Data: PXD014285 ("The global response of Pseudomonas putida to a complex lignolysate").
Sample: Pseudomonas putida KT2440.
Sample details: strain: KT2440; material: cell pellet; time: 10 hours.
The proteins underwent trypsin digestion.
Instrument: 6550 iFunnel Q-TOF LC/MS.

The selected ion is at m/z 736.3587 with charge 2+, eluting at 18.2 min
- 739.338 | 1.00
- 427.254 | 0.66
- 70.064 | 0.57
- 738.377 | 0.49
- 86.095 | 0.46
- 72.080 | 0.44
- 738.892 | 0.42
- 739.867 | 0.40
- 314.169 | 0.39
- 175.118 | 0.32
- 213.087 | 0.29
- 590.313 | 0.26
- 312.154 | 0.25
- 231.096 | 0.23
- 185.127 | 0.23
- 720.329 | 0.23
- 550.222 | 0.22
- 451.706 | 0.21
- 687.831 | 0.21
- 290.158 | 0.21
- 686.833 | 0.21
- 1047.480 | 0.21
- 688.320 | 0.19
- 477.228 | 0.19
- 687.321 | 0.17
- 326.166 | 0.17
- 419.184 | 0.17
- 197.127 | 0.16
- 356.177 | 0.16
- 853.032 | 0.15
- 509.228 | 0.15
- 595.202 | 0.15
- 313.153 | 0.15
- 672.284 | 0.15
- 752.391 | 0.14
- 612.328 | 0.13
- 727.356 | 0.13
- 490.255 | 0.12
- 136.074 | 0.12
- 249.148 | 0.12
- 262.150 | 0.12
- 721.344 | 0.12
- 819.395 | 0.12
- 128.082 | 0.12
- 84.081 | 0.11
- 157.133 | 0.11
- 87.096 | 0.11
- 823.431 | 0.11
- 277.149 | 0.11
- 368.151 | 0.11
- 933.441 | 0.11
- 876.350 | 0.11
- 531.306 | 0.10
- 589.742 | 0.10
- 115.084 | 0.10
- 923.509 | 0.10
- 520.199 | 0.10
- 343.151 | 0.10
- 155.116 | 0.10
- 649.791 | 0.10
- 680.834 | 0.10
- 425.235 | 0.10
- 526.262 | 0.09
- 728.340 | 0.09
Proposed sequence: VPDINNVGLMEDR [firm]
Calculated monoisotopic mass: 1470.7137 Da
Precursor error: -7.4 ppm
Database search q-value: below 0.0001
Protein's organism: Pseudomonas putida
Measured neutral mass: 1470.703 Da
Stretches of unproven order: G8-L9, E11-D12
Peak labels:
m/z 175.12: y1
m/z 419.18: y3
m/z 550.22: y4
m/z 720.33: y6
m/z 819.40: y7
m/z 933.44: y8
m/z 1047.48: y9
m/z 686.83: y12 2+
m/z 197.13: b2
m/z 312.15: b3
m/z 425.24: b4
m/z 752.39: b7
m/z 727.36: parent-H2O 2+
m/z 326.17: internal-PDI
m/z 70.06: immonium P
m/z 72.08: immonium V
m/z 86.10: immonium L/I